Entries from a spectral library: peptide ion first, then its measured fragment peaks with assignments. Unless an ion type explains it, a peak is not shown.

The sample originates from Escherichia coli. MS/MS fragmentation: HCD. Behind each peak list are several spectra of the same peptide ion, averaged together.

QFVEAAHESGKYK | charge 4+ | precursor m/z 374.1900
BEGIN PEAKS
711.368,199 (y6+)
582.325,129 (y5+)
560.275,375 (y10++)
557.274,105 (b5-H2O+)
551.272,309 (y10-H2O++)
495.754,459 (y9++)
486.233,143 (b4-H2O+)
460.235,242 (y8++)
451.233,105 (y8-H2O++)
424.717,480 (y7++)
369.939,251 (parent-H2O++++ M+1)
369.688,323 (parent-H2O++++)
357.190,295 (b3-H2O+)
330.840,120 (y9+++)
310.178,178 (y2+)
283.481,123 (y7+++)
258.123,156 (b2-H2O+)
147.113,416 (y1+)
136.076,293 (Y immonium)
130.087,222 (y1-NH3+)
129.102,999 (y1-H2O+)
120.081,686 (F immonium)
110.072,463 (H immonium)
102.055,392 (E immonium)
101.071,93 (a1+)
END PEAKS
Chance of being right: 0.99